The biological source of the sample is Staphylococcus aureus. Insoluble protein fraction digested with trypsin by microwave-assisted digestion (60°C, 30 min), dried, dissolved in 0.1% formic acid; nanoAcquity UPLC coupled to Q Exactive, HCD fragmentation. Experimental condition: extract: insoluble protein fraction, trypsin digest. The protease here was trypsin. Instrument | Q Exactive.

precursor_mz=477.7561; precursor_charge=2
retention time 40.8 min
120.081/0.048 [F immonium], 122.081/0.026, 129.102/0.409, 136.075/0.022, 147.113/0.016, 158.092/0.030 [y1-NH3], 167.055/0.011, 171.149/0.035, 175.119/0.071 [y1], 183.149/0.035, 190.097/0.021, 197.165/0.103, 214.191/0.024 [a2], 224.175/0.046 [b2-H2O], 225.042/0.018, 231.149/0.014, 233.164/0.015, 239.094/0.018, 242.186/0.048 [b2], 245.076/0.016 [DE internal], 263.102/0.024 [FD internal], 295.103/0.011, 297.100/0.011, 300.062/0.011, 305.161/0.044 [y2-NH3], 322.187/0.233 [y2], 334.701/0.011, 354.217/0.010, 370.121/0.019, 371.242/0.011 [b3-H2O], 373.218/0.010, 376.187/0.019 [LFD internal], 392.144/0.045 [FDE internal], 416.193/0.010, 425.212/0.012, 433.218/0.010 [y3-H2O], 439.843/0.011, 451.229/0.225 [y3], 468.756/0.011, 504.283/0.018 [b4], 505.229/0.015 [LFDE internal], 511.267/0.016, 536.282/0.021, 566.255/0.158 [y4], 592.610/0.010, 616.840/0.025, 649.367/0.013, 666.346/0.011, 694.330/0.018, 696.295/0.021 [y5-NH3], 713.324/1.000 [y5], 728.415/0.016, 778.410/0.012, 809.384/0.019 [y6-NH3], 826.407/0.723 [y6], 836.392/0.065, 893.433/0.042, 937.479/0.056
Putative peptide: KLFDEFR
Match confidence: high
PTMs: none
Formula: C45H67N11O12
Theoretical neutral mass: 953.4971 Da
Bond coverage: 6 of 6
Protein: UPF0342 protein SAV1845 (SAV1845, Q99T33)
Location: 40-46
Taxon: Staphylococcus aureus
Neutral mass: 953.498 Da